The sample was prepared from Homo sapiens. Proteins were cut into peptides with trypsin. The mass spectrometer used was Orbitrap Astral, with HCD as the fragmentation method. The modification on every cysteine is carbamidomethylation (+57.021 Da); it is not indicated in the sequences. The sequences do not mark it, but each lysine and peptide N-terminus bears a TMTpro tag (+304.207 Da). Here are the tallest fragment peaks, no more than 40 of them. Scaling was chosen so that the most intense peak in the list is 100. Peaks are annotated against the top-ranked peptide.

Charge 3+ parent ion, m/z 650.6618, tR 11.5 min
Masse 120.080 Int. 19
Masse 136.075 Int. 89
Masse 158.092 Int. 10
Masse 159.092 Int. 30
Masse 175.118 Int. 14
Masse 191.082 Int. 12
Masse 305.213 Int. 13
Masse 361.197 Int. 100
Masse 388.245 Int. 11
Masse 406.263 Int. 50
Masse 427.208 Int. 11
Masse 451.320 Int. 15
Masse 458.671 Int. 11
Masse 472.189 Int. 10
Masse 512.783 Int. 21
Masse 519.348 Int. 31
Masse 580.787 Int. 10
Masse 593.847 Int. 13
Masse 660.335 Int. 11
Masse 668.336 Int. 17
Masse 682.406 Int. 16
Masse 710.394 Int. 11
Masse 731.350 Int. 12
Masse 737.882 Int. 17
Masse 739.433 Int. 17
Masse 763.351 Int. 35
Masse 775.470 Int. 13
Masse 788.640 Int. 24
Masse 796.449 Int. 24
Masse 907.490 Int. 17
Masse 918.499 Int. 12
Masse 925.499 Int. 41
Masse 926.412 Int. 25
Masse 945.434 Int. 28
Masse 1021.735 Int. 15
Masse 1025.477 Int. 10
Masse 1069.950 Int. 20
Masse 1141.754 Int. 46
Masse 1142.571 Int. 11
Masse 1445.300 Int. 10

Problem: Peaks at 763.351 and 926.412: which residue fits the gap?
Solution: Taking the difference yields 163.061, in agreement with tyrosine (Y), residue mass 163.063.

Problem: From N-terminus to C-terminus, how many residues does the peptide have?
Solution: Length: 13 residues.

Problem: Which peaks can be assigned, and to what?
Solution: 175.118 (y1), 361.197 (y2), 763.351 (y5), 926.412 (y6), 1025.477 (y7), 406.263 (b1), 519.348 (b2), 682.406 (b3), 739.433 (b4), 796.449 (b5), 925.499 (b6), 158.092 (y1-NH3), 907.490 (b6-H2O), 136.075 (imm. Y), 159.092 (imm. W), 305.213 (whole tag)

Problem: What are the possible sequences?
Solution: TLYGGEVYWTDWR (99%)

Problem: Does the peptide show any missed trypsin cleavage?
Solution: No missed sites.